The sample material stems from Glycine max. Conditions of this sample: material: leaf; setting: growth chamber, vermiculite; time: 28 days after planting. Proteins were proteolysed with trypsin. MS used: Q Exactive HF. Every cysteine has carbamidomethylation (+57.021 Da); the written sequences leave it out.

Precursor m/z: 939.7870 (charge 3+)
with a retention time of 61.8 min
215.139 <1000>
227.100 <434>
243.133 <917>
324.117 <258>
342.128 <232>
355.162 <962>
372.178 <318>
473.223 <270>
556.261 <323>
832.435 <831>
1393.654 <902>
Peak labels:
y7	832.435
y12	1393.654
b2 +IE	243.133
b3 +E	372.178
b4 +T	473.223
b5-H2O	556.261
a2	215.139
int PE	227.100
int PEQ	355.162
Candidates, best first:
* IEETTPEQPATQVTTTEEPKEETTK | low, 60%
Neutral mass: 2816.339 Da